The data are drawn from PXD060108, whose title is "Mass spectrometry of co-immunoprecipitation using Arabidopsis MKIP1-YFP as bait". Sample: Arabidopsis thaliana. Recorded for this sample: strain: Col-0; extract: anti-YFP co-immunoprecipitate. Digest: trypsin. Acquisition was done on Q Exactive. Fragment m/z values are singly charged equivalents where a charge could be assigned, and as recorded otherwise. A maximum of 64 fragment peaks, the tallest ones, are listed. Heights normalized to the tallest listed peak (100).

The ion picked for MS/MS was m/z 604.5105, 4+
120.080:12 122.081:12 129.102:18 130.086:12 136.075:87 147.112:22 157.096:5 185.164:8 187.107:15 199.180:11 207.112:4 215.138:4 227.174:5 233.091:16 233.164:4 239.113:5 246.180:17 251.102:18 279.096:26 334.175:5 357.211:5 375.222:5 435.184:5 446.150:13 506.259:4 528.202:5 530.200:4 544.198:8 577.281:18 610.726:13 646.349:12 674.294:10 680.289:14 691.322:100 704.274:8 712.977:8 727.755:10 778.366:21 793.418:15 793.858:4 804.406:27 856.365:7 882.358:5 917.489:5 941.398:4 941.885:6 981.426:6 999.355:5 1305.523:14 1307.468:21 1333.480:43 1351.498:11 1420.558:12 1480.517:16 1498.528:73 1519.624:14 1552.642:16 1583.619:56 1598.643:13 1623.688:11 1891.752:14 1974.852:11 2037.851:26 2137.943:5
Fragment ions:
* 691.32 = y6
* 136.08 = immonium Y
* 1498.53 = b13
* 1333.48 = b12-H2O
* 804.41 = y7
* 279.10 = b2
* 2037.85 = y18
* 147.11 = y1
* 251.10 = a2
* 129.10 = y1-H2O
* 577.28 = y5
* 246.18 = y2
* 1552.64 = y13
* 1480.52 = b13-H2O
* 446.15 = internal NSDE
* 130.09 = y1-NH3
* 199.18 = internal IL-CO
* 1623.69 = y14
* 1351.50 = b12
* 674.29 = y6-NH3
* 157.10 = internal VG
* 917.49 = y8
* 375.22 = y3
* 227.17 = internal IL
* 435.18 = b4
* 357.21 = y3-H2O
Plausible peptides:
1. YDVGVEEAGEYTM[Oxidation]ILNSDEVK with a calcium ion in place of two protons (+37.947 Da); the site is not settled, fairly high
Neutral mass: 2414.013 Da